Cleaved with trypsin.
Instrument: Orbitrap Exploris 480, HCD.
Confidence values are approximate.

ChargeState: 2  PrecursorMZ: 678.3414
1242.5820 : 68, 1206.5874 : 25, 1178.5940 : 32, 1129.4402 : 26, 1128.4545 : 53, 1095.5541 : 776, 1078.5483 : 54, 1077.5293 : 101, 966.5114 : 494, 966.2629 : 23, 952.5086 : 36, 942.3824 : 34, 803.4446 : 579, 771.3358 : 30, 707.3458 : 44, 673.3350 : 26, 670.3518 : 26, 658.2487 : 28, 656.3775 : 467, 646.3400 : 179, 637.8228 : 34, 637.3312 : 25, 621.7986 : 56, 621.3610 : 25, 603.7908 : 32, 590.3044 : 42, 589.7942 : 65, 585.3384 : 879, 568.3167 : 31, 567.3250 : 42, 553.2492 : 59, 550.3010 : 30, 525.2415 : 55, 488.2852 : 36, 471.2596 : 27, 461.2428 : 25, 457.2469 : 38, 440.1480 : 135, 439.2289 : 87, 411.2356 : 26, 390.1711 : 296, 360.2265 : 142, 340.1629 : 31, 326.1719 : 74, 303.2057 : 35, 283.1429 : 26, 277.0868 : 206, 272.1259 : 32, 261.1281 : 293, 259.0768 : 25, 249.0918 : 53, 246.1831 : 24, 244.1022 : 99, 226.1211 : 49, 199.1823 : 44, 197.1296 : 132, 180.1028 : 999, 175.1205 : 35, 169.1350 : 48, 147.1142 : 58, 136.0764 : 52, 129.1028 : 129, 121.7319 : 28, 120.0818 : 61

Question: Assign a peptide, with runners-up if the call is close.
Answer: IM[Oxidation]EYFAPQGGVK
Probability correct: 0.99

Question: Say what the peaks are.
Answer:
  120.0818 imm. F
  129.1028 y1-H2O
  136.0764 imm. Y
  147.1142 y1
  197.1296 b2-CH4SO
  226.1211 int. PQ
  246.1831 y2
  249.0918 int. M[Oxidation]E-CO
  259.0768 int. M[Oxidation]E-H2O
  261.1281 b2
  277.0868 int. M[Oxidation]E
  283.1429 int. PQG
  303.2057 y3
  326.1719 b3-CH4SO
  340.1629 int. PQGG
  360.2265 y4
  390.1711 b3
  440.1480 int. M[Oxidation]EY
  471.2596 y5-NH3
  488.2852 y5
  568.3167 y6-NH3
  585.3384 y6
  621.7986 y11²⁺
  646.3400 precursor-CH4SO²⁺
  656.3775 y7
  707.3458 b6-CH4SO
  771.3358 b6
  803.4446 y8
  966.5114 y9
  1095.5541 y10
  1178.5940 y11-CH4SO
  1242.5820 y11

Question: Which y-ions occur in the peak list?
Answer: y1, y2, y3, y4, y5, y6, y7, y8, y9, y10 and y11.